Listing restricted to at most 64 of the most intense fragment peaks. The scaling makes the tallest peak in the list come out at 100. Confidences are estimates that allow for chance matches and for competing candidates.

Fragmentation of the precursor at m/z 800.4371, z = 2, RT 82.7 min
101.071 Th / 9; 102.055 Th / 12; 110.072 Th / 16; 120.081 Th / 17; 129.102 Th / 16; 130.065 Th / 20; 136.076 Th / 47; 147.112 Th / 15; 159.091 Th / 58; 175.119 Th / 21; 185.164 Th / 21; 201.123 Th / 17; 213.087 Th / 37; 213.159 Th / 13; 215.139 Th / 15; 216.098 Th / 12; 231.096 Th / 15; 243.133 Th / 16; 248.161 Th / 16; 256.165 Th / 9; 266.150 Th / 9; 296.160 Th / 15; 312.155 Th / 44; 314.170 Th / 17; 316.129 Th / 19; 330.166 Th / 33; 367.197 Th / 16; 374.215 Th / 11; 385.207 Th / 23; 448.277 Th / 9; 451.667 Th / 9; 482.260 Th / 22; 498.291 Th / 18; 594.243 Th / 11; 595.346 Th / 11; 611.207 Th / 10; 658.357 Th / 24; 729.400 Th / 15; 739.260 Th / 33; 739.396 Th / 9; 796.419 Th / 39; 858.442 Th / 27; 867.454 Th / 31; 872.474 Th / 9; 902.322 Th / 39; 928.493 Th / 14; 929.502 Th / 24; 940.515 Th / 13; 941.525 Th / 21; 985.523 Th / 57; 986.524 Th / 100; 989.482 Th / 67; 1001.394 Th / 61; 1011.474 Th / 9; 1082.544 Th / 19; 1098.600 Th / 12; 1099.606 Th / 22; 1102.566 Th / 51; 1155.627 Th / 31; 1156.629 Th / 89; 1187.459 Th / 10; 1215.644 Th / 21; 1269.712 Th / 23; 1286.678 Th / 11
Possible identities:
#1 ELAALIMENQIQAR - 90%
Chemical formula: C68H118N20O22S; Calculated mass: 1598.8450 Da; Matched intensity: 24%; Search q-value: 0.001; Stretches of unproven order: E1-L2, N9-I11, Q12-A13
Fragment assignments: 175.119 y1 | 374.215 y3 | 729.400 y6 | 858.442 y7 | 989.482 y8 | 1102.566 y9 | 1215.644 y10 | 1286.678 y11 | 243.133 b2 | 314.170 b3 | 385.207 b4 | 498.291 b5 | 296.160 b3-H2O | 367.197 b4-H2O | 102.055 a1 | 215.139 a2 | 256.165 internal LAA | 101.071 Q immonium

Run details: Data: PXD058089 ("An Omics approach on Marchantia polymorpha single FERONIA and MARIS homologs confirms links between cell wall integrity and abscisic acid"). The sample material stems from Marchantia polymorpha. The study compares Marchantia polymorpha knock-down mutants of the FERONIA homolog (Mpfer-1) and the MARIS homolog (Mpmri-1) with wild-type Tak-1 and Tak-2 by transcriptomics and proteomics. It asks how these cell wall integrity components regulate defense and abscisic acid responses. Sample conditions: run type: fraction series; material: thallus with rhizoids; pooled conditions: Tak-1, Tak-2, Mpfer-1, Mpmri-1; extract: strong cation exchange fractionation; fraction: SCX fraction 7. Proteins were subjected to digestion with trypsin. MS2 spectra: HCD, acquired on Q Exactive Plus.